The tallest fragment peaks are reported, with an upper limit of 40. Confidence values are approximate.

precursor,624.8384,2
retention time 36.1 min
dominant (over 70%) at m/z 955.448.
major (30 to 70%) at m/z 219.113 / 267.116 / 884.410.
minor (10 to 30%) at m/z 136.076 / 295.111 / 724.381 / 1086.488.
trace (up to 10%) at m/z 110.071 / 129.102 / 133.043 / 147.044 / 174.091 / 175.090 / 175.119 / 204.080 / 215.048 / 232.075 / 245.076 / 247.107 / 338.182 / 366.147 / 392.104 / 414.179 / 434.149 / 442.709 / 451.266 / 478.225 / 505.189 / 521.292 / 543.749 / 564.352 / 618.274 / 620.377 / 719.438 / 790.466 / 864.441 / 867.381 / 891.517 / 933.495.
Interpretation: EDLTAVVSVSTK
Match confidence: 0.90
Elemental formula: C53H93N13O21 | Share of listed intensity explained: 3% | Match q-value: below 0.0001 | Organism: Homo sapiens | Observed mass: 1247.662 Da
Peak labels: [(790.466, "y8"), (891.517, "y9"), (719.438, "y7"), (245.076, "b2"), (129.102, "y1-H2O"), (521.292, "y5")]

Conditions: Species of origin: Homo sapiens. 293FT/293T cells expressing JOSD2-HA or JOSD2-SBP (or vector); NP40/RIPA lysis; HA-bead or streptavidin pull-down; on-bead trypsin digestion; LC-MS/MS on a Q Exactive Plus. Sample conditions: material: cell lysate affinity pull-down. Digest: trypsin. For these measurements the instrument was Q Exactive Plus and fragmentation was done by HCD.